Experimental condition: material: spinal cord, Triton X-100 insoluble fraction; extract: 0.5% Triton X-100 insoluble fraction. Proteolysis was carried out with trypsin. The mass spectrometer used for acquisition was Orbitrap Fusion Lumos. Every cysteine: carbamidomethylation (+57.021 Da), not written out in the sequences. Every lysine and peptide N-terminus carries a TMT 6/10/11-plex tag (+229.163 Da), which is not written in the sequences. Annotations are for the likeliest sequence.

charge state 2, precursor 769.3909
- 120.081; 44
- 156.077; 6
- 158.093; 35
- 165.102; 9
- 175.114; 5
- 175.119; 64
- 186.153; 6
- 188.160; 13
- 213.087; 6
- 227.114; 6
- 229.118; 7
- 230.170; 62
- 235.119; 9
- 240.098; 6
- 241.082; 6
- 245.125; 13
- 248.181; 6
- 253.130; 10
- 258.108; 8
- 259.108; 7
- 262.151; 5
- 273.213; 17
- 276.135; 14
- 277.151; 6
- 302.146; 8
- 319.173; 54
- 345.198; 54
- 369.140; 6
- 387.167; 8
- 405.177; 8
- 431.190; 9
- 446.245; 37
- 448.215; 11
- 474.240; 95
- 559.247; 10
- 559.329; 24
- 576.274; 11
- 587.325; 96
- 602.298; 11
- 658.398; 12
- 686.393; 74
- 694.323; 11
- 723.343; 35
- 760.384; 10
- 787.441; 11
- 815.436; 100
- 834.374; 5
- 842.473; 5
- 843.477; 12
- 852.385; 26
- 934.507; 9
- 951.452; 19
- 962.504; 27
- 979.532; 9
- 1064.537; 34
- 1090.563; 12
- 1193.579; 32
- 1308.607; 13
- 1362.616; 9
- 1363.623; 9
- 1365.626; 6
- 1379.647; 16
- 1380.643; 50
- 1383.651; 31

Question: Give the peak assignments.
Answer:
175.119 y1 +R
262.151 y2 +S
319.173 y3 +G
448.215 y4 +E
576.274 y5 +Q
723.343 y6 +F
852.385 y7 +E
951.452 y8 +V
1064.537 y9 +L
1193.579 y10 +E
345.198 b1 +D
474.240 b2 +E
587.325 b3 +L
686.393 b4 +V
815.436 b5 +E
962.504 b6 +F
1090.563 b7 +Q
158.093 y1-NH3
245.125 y2-NH3
302.146 y3-NH3
431.190 y4-NH3
559.247 y5-NH3
834.374 y7-H2O
446.245 a2
559.329 a3
658.398 a4
787.441 a5
934.507 a6
760.384 p-H2O++
229.118 int. VE
240.098 int. QE-H2O
258.108 int. QE
276.135 int. FQ
387.167 int. EFQ-H2O
405.177 int. EFQ
120.081 Imm-F
230.170 whole tag

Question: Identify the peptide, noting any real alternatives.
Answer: DELVEFQEGSR (near certain, 99%)

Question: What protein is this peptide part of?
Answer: Nuclear distribution protein nudE-like 1 (Ndel1, Q9ERR1), residues 35 to 45.